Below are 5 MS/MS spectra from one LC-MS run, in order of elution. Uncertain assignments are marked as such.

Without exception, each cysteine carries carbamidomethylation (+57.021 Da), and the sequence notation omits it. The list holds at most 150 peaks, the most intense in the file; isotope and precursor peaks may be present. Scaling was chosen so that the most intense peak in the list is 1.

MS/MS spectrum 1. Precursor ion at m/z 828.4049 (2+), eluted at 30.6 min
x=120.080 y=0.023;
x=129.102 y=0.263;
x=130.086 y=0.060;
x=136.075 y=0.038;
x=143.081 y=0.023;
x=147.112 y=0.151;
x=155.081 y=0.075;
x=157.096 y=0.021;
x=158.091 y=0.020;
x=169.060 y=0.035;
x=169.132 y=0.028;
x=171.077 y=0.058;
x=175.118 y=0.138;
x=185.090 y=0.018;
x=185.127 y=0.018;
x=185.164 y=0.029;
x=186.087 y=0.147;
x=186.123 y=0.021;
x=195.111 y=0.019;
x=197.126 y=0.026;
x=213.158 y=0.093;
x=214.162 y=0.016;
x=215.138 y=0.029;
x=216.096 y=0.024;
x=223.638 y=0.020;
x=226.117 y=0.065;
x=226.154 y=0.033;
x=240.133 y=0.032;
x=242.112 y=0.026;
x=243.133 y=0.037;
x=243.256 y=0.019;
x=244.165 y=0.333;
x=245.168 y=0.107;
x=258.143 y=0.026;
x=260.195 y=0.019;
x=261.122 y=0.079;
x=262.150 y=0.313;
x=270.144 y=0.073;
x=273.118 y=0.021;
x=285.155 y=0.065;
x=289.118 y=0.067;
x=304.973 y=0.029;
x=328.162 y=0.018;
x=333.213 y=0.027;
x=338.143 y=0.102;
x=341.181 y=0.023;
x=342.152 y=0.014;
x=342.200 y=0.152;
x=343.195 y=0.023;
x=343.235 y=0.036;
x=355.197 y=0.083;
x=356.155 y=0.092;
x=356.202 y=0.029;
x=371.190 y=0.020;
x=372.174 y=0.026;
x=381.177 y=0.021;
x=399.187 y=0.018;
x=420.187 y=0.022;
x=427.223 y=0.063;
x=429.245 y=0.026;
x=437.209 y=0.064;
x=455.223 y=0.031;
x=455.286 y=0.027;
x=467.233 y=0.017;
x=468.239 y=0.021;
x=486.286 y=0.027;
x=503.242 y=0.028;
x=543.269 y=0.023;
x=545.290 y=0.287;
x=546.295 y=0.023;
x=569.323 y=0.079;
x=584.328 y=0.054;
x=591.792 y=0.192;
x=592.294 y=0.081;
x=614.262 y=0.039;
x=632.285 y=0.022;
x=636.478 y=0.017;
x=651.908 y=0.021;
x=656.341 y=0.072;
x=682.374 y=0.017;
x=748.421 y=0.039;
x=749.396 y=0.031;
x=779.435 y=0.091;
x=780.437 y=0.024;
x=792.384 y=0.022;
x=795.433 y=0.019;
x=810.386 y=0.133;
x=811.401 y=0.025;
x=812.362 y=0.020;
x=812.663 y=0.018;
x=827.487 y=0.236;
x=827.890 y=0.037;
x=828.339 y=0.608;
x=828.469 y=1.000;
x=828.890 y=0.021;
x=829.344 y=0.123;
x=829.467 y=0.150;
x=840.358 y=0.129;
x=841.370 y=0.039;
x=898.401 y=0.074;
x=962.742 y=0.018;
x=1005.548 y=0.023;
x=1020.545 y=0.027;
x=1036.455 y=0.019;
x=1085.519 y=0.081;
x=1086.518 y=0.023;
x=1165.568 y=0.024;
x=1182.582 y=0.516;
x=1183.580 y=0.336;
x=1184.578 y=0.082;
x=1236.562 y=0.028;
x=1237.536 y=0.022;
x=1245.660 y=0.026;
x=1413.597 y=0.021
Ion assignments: -
Matches: unassigned

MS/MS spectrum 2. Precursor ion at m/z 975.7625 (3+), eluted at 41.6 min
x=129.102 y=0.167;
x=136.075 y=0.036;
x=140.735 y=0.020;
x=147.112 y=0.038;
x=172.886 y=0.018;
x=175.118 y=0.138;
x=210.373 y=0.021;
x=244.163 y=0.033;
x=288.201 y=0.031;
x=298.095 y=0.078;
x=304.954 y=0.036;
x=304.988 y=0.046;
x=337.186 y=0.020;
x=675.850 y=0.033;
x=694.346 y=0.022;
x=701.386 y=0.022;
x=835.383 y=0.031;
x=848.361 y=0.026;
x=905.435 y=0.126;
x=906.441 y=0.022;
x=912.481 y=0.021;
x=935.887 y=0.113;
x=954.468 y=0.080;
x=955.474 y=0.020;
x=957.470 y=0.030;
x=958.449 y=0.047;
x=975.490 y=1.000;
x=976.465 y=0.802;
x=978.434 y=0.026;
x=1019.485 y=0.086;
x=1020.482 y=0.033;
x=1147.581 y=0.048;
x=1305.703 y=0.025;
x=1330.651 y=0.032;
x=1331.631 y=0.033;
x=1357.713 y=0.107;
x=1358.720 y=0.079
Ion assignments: -
Matches: none found

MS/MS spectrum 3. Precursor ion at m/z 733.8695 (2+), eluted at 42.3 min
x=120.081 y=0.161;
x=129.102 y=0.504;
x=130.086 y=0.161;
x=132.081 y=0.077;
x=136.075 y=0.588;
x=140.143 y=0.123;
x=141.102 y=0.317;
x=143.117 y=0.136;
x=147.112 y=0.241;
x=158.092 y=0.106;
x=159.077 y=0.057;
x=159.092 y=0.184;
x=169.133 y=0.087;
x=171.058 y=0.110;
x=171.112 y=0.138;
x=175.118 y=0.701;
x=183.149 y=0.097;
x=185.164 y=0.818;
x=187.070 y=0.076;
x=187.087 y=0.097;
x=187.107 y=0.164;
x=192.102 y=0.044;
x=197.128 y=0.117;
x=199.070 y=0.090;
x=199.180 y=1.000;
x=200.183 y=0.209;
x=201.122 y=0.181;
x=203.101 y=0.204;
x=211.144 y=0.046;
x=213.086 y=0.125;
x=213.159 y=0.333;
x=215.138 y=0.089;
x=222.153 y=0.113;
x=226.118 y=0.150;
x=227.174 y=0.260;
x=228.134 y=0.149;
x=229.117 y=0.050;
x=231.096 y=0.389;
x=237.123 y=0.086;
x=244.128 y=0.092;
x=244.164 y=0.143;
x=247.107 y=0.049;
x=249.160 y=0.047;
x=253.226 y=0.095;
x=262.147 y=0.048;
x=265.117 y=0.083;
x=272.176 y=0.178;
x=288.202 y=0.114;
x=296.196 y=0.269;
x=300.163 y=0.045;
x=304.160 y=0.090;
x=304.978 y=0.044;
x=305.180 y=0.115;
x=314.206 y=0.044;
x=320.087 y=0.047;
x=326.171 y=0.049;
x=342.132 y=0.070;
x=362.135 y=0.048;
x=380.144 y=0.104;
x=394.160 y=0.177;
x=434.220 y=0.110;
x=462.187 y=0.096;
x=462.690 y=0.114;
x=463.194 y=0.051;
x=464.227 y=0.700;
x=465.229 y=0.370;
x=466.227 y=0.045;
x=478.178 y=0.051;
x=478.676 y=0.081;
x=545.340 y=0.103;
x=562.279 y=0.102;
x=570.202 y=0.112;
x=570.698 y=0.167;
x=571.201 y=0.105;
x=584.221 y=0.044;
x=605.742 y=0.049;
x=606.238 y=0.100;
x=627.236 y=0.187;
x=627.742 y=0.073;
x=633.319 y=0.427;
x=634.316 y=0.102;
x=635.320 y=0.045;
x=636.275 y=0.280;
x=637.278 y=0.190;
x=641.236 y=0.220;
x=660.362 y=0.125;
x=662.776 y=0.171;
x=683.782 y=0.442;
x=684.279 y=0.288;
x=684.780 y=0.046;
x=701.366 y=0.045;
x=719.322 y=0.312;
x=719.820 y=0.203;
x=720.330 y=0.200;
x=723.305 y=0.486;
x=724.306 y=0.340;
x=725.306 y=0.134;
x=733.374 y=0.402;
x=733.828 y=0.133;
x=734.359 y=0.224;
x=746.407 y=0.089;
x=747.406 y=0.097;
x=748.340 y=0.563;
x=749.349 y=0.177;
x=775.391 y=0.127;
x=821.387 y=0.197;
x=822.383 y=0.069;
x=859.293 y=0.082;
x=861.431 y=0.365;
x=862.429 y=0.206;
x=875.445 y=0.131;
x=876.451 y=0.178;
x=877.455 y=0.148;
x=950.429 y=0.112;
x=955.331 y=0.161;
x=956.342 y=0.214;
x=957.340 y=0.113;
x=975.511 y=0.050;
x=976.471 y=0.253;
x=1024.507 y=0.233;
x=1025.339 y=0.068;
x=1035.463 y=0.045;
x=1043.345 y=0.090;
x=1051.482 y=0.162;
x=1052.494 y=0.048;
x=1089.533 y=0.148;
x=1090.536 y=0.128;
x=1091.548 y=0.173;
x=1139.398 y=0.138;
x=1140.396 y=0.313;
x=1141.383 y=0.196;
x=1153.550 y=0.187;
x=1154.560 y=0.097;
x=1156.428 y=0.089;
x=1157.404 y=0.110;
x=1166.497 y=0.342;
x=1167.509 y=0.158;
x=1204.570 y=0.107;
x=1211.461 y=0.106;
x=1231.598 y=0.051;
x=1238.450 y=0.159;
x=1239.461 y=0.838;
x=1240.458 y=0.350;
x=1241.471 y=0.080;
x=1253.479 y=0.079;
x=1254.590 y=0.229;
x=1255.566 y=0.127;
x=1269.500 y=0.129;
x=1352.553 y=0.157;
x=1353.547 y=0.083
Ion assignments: -
Matches: no reliable match

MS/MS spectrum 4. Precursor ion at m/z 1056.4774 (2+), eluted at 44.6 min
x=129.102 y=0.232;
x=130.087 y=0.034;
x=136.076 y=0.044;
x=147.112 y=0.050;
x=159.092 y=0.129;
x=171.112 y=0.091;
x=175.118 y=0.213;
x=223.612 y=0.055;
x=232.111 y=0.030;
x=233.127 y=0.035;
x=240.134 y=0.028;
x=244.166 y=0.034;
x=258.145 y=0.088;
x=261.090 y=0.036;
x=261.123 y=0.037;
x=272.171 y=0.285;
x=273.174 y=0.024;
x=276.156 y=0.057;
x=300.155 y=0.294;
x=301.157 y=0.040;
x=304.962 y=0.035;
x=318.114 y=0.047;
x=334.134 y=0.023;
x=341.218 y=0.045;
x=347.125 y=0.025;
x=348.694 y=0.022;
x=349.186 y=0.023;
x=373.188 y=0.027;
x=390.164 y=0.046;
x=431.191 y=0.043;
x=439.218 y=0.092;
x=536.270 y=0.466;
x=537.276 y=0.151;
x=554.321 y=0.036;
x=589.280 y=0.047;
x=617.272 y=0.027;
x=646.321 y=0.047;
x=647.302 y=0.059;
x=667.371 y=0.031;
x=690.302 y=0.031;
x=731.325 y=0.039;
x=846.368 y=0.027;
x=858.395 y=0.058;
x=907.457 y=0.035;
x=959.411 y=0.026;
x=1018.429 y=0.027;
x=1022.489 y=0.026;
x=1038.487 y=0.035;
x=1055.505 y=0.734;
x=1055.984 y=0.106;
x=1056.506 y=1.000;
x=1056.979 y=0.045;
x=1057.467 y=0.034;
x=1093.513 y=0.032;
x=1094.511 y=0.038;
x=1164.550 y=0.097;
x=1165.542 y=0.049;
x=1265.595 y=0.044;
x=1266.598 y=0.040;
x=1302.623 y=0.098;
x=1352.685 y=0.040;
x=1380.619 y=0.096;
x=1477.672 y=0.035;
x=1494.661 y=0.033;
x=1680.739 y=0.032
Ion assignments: -
Matches: no reliable match

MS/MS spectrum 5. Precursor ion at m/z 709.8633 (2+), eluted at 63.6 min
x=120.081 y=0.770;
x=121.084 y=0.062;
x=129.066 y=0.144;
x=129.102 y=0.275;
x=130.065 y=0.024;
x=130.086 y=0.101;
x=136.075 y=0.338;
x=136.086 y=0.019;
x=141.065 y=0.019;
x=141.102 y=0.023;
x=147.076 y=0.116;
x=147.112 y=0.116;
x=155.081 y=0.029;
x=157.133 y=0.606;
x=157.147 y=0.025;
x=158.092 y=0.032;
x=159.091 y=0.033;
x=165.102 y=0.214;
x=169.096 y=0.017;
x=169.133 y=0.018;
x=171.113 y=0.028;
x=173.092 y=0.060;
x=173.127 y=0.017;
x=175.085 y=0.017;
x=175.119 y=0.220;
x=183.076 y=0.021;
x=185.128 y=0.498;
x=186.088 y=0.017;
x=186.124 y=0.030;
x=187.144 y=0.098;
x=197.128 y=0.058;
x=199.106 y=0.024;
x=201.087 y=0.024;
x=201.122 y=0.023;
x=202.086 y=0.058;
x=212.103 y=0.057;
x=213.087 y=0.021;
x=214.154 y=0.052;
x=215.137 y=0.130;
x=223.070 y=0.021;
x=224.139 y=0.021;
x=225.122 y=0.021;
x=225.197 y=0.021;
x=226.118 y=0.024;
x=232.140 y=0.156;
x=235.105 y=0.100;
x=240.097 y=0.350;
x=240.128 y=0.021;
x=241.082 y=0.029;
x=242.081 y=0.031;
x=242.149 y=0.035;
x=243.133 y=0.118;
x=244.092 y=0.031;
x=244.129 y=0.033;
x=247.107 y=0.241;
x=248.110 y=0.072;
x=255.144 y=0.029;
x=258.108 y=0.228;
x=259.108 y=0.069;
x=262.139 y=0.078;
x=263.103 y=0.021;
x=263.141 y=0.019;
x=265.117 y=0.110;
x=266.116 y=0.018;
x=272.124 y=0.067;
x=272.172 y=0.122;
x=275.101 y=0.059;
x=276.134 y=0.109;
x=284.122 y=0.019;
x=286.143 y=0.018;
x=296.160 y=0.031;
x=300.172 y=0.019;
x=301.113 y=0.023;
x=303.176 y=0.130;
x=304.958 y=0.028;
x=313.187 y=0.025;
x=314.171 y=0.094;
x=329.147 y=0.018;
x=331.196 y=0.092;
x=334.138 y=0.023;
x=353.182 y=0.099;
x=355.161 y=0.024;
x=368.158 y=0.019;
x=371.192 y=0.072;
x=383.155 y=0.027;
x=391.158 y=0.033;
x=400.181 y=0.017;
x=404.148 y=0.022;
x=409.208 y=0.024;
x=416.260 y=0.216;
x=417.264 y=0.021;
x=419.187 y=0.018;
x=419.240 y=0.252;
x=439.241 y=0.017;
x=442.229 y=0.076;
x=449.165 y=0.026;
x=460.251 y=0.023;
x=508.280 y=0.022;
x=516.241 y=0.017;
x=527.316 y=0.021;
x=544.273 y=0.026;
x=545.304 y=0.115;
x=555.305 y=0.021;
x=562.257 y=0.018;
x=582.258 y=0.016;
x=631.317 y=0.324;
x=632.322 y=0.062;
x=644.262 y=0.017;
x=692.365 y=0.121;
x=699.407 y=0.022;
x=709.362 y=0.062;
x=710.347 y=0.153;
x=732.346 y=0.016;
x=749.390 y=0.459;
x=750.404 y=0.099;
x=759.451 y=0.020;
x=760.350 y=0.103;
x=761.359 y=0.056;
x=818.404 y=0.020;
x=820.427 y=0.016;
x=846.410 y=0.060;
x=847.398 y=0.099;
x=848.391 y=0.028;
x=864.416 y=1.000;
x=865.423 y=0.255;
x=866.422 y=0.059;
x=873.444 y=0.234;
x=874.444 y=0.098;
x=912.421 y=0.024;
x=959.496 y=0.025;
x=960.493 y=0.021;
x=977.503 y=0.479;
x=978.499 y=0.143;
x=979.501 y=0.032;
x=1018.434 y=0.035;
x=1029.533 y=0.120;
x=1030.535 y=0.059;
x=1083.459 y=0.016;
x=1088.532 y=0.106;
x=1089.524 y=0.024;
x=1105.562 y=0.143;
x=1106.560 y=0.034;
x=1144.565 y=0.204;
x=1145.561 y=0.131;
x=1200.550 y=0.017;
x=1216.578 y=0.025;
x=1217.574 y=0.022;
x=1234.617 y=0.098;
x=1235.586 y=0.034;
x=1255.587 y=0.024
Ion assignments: -
Matches: none found

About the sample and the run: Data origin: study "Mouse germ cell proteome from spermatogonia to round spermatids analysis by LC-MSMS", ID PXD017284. Derived from Mus musculus. Sample conditions: material: male germ cells; fraction: fraction 1. The proteins underwent trypsin digestion. The instrument was Q Exactive HF, and the fragmentation method was HCD.